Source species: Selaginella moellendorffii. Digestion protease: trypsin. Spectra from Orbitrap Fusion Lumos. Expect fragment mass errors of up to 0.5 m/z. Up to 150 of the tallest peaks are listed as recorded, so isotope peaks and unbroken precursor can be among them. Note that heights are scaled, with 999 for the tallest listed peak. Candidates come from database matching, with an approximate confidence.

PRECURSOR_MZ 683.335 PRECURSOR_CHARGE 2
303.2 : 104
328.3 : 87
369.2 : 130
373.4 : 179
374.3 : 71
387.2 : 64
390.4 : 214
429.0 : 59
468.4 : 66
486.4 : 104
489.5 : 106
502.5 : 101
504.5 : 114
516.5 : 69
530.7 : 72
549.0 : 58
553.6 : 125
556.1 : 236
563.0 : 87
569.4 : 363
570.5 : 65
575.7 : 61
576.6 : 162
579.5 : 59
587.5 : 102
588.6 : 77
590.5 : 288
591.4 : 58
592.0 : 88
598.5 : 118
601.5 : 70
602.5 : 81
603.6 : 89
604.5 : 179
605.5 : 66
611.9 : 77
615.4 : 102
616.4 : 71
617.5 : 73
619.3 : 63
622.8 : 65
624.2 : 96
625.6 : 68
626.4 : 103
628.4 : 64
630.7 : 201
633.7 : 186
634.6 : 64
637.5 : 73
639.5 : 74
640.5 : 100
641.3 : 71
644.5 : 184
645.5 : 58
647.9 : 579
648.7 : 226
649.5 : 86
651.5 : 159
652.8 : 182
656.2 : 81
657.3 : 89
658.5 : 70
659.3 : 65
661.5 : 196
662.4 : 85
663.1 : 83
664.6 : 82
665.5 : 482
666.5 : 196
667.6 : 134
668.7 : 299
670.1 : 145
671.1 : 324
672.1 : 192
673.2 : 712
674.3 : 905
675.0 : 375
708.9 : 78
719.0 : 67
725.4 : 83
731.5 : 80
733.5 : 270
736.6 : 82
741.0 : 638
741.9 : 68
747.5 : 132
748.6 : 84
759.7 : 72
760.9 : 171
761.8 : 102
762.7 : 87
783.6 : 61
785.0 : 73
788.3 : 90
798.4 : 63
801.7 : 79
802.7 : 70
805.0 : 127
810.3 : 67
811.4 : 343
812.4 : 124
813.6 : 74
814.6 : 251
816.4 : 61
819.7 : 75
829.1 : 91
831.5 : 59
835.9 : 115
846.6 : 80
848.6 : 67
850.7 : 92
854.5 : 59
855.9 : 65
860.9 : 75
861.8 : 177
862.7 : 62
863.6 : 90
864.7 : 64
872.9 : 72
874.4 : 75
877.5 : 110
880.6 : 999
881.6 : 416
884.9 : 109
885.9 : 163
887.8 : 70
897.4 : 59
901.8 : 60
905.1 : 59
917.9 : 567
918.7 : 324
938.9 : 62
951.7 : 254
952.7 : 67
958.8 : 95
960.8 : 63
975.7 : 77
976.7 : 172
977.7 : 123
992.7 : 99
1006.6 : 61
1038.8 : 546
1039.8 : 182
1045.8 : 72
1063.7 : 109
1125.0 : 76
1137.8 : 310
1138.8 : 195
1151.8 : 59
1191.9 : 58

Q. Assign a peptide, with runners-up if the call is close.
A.
  VEVSAFEDVSGAR 99%

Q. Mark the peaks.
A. b3 at 328.3; y4-NH3 at 373.4; y4 at 390.4; b5-H2O at 468.4; b5 at 486.4; y5 at 489.5; y11(2+) at 569.4; y6-NH3 at 587.5; y6 at 604.5; precursor-H2O(2+) at 674.3; y7 at 733.5; y8 at 880.6; y8 13C at 881.6; y9 at 951.7; y9 13C at 952.7; b9 at 976.7; b9 13C at 977.7; y10 at 1038.8; y10 13C at 1039.8; b10 at 1063.7; y11 at 1137.8; y11 13C at 1138.8

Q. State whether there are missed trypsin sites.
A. No, none.

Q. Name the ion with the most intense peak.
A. m/z 880.6 is y8: the last 8 residues (FEDVSGAR), charge 1+.

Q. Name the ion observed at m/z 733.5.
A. Assignment for m/z 733.5: y7, i.e. the last 7 residues (EDVSGAR), charge 1+.

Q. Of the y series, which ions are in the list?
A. y4, y5, y6, y7, y8, y9, y10 and y11.